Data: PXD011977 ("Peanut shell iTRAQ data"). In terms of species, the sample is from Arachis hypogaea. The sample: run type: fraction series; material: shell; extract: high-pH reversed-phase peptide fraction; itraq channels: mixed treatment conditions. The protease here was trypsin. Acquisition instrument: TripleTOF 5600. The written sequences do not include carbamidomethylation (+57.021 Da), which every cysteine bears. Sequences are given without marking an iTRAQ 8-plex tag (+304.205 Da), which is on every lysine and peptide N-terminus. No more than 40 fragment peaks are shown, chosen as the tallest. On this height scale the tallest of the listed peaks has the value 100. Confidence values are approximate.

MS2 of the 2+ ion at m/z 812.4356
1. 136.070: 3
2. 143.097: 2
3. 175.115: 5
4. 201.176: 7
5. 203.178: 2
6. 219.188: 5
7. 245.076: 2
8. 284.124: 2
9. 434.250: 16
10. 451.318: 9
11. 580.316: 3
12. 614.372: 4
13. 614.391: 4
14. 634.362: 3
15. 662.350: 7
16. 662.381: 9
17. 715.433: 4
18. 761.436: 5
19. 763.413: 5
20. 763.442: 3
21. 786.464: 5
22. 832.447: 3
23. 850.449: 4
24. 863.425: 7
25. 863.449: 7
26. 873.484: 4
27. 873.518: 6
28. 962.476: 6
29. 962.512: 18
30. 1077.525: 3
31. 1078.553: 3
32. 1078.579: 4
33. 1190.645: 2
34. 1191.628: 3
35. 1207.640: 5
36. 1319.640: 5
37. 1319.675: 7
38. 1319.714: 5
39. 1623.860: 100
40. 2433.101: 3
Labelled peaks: b1+ (434.250); y4+ (580.316); a3+ (634.362); b4+ (761.436); y7+ (863.425); y8+ (962.512); y9+ (1077.525); p+ (1623.860)
Proposed peptides: {"ELDVPGEIYER": "near certain"}
Mods: only the fixed ones | Elemental formula: C65[13C]7H114N17[15N]O24 | Calculated monoisotopic mass: 1622.8459 Da | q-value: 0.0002 | Measured neutral mass: 1622.857 Da | Order taken from the database: P5-E7, I8-R11
Likely co-fragmented peptide: ETVESIDEQNLSATYK (3+, m/z 812.44): y1+ (451.318); y3+ (715.433); b4+ (763.413); y4+ (786.464); b5+ (850.449); b7+ (1078.553)